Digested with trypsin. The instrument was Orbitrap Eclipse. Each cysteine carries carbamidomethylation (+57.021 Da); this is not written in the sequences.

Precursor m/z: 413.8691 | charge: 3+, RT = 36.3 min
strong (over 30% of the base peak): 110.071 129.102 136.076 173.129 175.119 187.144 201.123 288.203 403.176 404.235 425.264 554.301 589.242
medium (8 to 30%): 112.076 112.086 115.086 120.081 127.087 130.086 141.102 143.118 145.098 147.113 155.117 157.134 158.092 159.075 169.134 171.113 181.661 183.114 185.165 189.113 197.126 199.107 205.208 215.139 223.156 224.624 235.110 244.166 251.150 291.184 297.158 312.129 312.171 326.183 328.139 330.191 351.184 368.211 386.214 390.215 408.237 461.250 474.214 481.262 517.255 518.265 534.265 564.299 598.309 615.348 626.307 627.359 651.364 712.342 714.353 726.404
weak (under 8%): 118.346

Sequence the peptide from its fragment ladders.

The precursor m/z of 413.8691 at charge 3+ translates to a neutral mass of 1238.585 Da.

y-ion ladder, read starting at the C-terminus, from H2O plus a proton (19.018):
y1 175.119: +156.101 = R
y2 288.203: +113.084 = L/I
y3 425.264: +137.061 = H
y4 554.301: +129.037 = E
y5 651.364: +97.063 = P
How far from the last y ion to MH+? 588.23 = a gap of unknown composition

b series (read from the N-terminus; start 1.007, a proton):
b ion 403.176: +402.169 = a gap of unknown composition
b ion 474.214: +71.038 = A
b ion 589.242: +115.028 = D

What the steps support is [402.169 Da]ADPEHLR; they leave the rest open. Leu and Ile weigh the same, so both are written L.

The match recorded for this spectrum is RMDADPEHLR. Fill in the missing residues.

RMD weighs 402.169, for the gap of 402.169.
Whole peptide: calculated 1238.583 Da, measured 1238.585.

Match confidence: 99%
Fragment annotation:
y1 175.119
b5 589.242
b3 403.176
Imm-H 110.071
y3 425.264
y4 554.301
y2 288.203
y1-NH3 158.092
b4 474.214
y5 2+ 326.183
y5 651.364
y3-NH3 408.237
Imm-R-NH3 112.086